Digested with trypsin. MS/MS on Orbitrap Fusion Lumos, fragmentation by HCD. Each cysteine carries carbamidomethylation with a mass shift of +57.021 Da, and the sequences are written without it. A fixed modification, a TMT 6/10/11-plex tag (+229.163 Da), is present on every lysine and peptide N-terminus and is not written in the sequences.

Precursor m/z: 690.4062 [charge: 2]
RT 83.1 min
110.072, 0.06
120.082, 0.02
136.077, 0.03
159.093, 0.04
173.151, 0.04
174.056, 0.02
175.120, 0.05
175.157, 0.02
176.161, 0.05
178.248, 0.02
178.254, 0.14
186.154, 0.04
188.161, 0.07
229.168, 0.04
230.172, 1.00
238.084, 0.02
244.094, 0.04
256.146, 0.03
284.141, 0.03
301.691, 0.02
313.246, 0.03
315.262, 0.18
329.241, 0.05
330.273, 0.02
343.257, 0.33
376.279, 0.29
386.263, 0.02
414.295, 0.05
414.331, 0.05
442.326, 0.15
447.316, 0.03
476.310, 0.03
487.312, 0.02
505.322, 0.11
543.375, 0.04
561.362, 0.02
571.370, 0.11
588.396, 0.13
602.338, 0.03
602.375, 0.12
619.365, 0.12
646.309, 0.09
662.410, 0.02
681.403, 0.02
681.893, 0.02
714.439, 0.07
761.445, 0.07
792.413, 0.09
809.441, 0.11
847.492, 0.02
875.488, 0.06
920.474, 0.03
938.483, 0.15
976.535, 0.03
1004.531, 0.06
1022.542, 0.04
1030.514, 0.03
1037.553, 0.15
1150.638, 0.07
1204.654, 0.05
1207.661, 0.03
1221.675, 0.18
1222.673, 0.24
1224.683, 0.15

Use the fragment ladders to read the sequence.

The precursor, m/z 690.4062 with charge state 2+, has neutral mass 1378.798 Da.

Reading from the C-terminal end, the y series starts at water plus a proton (19.018):
y1 376.279: +357.261 = K(+229.16)
y2 505.322: +129.043 = E
y3 619.365: +114.043 = N
y4 809.441: +190.076 = W(+3.99)
y5 938.483: +129.042 = E
y6 1037.553: +99.070 = V
Beyond the last y ion, up to the whole peptide (MH+): 342.25 = L/I with the terminal +229.16

b ladder, starting at 1.007 for a proton, read from the N-terminus:
b1 343.257: +342.250 = L/I with the terminal +229.16
b2 442.326: +99.069 = V
b3 571.370: +129.044 = E
b4 761.445: +190.075 = W(+3.99)
b5 875.488: +114.043 = N
b6 1004.531: +129.043 = E
MH+ minus water minus the last b ion: 357.26 = K(+229.16)

The spectrum matches LVEW(+3.99)NEK, whose calculated mass is 1378.786 Da. These steps cannot tell L from I.

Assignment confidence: 0.90
Ion assignments:
- y1, 376.279
- y2, 505.322
- y3, 619.365
- y4, 809.441
- y5, 938.483
- y6, 1037.553
- b1, 343.257
- b2, 442.326
- b3, 571.370
- b4, 761.445
- b5, 875.488
- b6, 1004.531
- y2-H2O, 487.312
- y3-NH3, 602.338
- y4-NH3, 792.413
- y5-H2O, 920.474
- a1, 315.262
- a2, 414.331
- a3, 543.375
- a5, 847.492
- a6, 976.535
- precursor-H2O 2+, 681.403
- precursor-NH3 2+, 681.893
- int. NE, 244.094
- imm W, 159.093
- tag ion, 230.172